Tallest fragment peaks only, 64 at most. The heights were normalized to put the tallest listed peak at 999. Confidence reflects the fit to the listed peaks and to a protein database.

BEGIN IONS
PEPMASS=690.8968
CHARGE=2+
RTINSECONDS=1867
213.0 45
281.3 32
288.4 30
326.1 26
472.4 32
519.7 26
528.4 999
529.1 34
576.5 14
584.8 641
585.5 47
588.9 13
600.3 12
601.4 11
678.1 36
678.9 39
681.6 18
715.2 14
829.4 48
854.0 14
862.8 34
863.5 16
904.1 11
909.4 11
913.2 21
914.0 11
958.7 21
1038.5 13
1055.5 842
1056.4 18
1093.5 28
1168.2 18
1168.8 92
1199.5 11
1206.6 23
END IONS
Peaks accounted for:
213.0	b2
288.4	y2
326.1	b3
472.4	y4
528.4	y9++
584.8	y10++
829.4	y7
909.4	b8
958.7	y8
1055.5	y9
1056.4	y9 13C
1093.5	b10
1168.8	y10
1206.6	b11
Best match: IVLPENNEAIIR (0.99)
Modified residues: none
Monoisotopic mass: 1379.7773 Da
Precursor mass error: +1.3 ppm
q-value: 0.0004
Protein match: Large ribosomal subunit protein uL4 (rplD, A0A5D0WNM9)
Species: Acetobacterium wieringae
Measured neutral mass: 1379.779 Da
Peptide ends: one end was not made by the enzyme
Order taken from the database: I1-V2, N6-E8, A9-I10

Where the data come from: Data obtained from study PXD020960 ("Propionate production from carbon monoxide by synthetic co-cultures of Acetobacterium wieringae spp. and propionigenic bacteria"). Species in the dataset: Acetobacterium wieringae and Anaerotignum neopropionicum DSM 3847. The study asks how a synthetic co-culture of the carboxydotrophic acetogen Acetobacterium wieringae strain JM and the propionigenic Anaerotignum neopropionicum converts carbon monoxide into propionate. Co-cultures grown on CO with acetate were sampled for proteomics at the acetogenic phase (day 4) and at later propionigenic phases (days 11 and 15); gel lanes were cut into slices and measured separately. The digesting enzyme was trypsin. The instrument was LTQ Orbitrap, and the fragmentation method was CID. The fragment scans are low resolution (about ±0.5 m/z).